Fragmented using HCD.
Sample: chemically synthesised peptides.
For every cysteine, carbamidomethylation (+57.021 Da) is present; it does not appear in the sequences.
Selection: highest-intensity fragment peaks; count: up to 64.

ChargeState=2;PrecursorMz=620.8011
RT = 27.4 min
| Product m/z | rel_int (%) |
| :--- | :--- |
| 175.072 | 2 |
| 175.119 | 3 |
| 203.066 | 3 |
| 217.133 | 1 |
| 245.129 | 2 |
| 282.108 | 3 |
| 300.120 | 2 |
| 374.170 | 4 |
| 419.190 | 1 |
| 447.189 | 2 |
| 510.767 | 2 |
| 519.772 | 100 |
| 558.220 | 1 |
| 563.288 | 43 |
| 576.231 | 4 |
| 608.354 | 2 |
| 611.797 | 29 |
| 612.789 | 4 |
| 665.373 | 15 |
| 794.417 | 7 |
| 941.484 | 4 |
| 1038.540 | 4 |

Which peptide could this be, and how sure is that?
DSPFEGGTFKR
Probability correct: 99%

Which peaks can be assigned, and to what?
y9^2 at 519.772 | y10^2 at 563.288 | parent-H2O^2 at 611.797 | y6 at 665.373 | y7 at 794.417 | b5 at 576.231 | internal PFE at 374.170 | y9 at 1038.540 | y8 at 941.484 | b3-H2O at 282.108 | y1 at 175.119 | b2 at 203.066 | y5 at 608.354 | b4 at 447.189 | a2 at 175.072 | b3 at 300.120 | internal PF at 245.129 | y9-H2O^2 at 510.767 | a4 at 419.190 | internal PF-CO at 217.133 | b5-H2O at 558.220

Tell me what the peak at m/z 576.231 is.
m/z 576.231 is identified as b5, representing the first 5 residues (DSPFE), charge 1+.

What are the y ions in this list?
y1, y5, y6, y7, y8, y9 and y10.